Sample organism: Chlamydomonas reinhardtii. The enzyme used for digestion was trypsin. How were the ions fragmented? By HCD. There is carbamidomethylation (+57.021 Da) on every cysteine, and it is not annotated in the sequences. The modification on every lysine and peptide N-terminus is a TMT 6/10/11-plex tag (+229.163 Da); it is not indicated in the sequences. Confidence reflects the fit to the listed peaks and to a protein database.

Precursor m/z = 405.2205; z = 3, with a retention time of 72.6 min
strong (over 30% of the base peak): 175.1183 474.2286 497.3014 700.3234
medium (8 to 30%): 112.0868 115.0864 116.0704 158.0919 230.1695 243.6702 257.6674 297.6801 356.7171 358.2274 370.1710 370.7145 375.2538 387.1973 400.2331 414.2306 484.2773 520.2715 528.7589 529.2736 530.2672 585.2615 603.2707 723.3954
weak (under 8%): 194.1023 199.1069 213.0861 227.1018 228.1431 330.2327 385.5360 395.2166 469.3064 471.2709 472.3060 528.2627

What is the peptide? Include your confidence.
QRPESPDR (confident, 99%)

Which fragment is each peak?
112.0868 -> Imm-R-NH3, 158.0919 -> y(1)-NH3, 175.1183 -> y(1), 194.1023 -> y(3)++, 199.1069 -> internal PE-CO, 213.0861 -> internal PD, 227.1018 -> internal PE, 230.1695 -> cleaved tag, 257.6674 -> b(2)++, 297.6801 -> b(3)-NH3++, 330.2327 -> a(1), 358.2274 -> b(1), 370.1710 -> y(3)-NH3, 370.7145 -> b(4)++, 387.1973 -> y(3), 414.2306 -> b(5)++, 474.2286 -> y(4), 497.3014 -> b(2)-NH3, 520.2715 -> b(7)++, 585.2615 -> y(5)-H2O, 603.2707 -> y(5), 700.3234 -> y(6), 723.3954 -> b(4)-NH3

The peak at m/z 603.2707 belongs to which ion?
It is y(5) at m/z 603.2707: the last 5 residues (ESPDR), charge 1+.